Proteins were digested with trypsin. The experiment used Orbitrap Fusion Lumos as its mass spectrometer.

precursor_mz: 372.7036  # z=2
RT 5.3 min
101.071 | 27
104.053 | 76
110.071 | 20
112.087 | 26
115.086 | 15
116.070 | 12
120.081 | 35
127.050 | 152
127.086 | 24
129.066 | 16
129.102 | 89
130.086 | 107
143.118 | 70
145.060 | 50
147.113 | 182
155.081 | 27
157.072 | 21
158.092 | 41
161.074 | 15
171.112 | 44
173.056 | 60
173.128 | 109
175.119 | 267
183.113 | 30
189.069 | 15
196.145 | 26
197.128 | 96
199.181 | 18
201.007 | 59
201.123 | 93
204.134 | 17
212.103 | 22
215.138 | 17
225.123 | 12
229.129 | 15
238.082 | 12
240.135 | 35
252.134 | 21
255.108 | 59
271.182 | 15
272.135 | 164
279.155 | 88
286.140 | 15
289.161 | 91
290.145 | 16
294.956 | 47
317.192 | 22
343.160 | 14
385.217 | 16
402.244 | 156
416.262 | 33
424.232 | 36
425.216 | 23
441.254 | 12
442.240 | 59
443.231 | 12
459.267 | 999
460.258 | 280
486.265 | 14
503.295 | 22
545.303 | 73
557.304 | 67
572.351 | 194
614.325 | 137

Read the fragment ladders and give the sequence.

Precursor m/z 372.7036, charge 2+, neutral mass 743.393 Da.

From a start of water plus a proton (19.018), the y ions read from the C-terminal end:
y1 175.119: +156.101 = R
y2 289.161: +114.042 = N
y3 402.244: +113.083 = L/I
y4 459.267: +57.023 = G
y5 572.351: +113.084 = L/I
What remains between the final y ion and the whole peptide (MH+)? 172.05 = a gap consistent with D + G

b series, reading in from the N-terminus, initial value a proton (1.007):
b2 173.056: +172.049 = a gap consistent with D + G
b3 286.140: +113.084 = L/I
b4 343.160: +57.020 = G
From the end of the b ladder to the whole peptide (MH+, less water): 383.23 = residues left unassigned

What the steps support is <gap 172.049>LGLNR; they leave the rest open. Any L could be I.

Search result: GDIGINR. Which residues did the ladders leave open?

GD accounts for the 172.049 gap (calc. 172.048).
Calculated mass 743.393 Da; observed 743.393 Da.

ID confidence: probable
Explained peaks:
175.119 → y1
289.161 → y2
402.244 → y3
459.267 → y4
572.351 → y5
173.056 → b2
286.140 → b3
343.160 → b4
158.092 → y1-NH3
272.135 → y2-NH3
385.217 → y3-NH3
441.254 → y4-H2O
442.240 → y4-NH3
145.060 → a2
143.118 → int IG-CO
171.112 → int IG
112.087 → imm. R-NH3